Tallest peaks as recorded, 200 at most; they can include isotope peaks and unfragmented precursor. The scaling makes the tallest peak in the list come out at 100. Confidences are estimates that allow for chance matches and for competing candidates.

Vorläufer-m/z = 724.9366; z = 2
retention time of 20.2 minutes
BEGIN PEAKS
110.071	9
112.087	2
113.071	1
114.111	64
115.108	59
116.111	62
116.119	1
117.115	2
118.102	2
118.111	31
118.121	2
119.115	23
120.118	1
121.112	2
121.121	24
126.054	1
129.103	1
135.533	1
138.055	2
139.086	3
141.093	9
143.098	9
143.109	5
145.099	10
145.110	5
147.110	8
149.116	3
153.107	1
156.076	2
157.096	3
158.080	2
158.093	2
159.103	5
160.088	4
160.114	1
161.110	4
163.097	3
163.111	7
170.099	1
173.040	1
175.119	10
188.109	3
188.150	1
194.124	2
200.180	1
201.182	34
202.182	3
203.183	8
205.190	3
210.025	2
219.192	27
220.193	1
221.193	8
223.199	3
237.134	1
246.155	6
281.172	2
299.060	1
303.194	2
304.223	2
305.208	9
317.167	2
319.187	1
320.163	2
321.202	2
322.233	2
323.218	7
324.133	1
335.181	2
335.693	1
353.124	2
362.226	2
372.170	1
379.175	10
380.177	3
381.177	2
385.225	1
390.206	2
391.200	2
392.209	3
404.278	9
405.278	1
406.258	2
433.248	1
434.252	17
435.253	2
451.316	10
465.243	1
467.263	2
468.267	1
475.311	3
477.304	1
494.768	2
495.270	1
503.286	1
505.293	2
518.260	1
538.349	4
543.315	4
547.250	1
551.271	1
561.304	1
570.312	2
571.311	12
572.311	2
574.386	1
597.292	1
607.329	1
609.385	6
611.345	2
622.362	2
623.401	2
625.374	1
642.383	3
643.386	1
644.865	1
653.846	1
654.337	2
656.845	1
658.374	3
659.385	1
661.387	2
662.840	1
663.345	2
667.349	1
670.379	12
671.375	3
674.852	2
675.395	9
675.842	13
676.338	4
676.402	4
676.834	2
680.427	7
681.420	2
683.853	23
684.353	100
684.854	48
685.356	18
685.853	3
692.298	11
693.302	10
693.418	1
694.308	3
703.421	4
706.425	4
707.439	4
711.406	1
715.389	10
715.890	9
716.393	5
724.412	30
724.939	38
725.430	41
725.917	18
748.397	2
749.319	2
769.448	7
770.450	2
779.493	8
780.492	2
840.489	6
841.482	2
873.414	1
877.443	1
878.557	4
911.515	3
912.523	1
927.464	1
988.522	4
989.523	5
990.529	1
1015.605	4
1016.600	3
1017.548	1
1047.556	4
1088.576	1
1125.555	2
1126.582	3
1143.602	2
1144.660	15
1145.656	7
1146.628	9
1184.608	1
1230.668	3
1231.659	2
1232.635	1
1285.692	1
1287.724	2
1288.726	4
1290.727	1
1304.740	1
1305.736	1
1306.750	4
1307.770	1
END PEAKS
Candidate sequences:
1) [+304.2054]-EHVVAASK[+304.2054] (99%)
Theoretical neutral mass: 1447.8608 Da
Intensity explained: 36%
Bonds covered: 7 of 7
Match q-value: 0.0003
Protein: Eukaryotic translation initiation factor 3 subunit C (C7M84_004867, A0A423TJI5)
Residues: 413-420
Species: Penaeus vannamei
Fragment matches: 451.32 y1; 538.35 y2; 609.39 y3; 680.43 y4; 779.49 y5; 878.56 y6; 1015.61 y7; 434.25 b1; 571.31 b2; 670.38 b3; 769.45 b4; 385.23 b4 2+; 840.49 b5; 911.52 b6; 406.26 a1; 543.32 a2; 642.38 a3; 724.94 precursor 2+; 110.07 imm(H); 114.11 tag reporter; 115.11 tag reporter; 116.11 tag reporter; 116.12 tag reporter; 117.12 tag reporter; 118.10 tag reporter; 118.11 tag reporter; 118.12 tag reporter; 119.12 tag reporter; 120.12 tag reporter; 121.11 tag reporter; 121.12 tag reporter; 435.25 b1 M+1; 572.31 b2 M+1; 643.39 a3 M+1; 770.45 b4 M+1; 780.49 y5 M+1; 912.52 b6 M+1; 1016.60 y7 M+1
Probably mixed in: [+304.2054]-VAVEHC[+57.0215]K[+304.2054], 2+, precursor 725.92. Ions: 574.39 b3; 611.35 y2; 703.42 b4; 877.44 y4; 1047.56 y6

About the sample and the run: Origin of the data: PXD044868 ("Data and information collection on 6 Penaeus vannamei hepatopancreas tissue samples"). The sample originates from Penaeus vannamei. Shrimp (Penaeus vannamei) were injected with dsRNA against interferon regulatory factor (PvIRF) or control EGFP dsRNA, then infected with white spot syndrome virus 12 h later. Hepatopancreas was collected 12 h after infection, pooled into three subgroups per group, and profiled by iTRAQ quantitative proteomics. Experimental condition: material: hepatopancreas; treatment: white spot syndrome virus infection; time: 12 h post infection. The protein sample was treated with trypsin for digestion. Spectra were acquired on Q Exactive HF.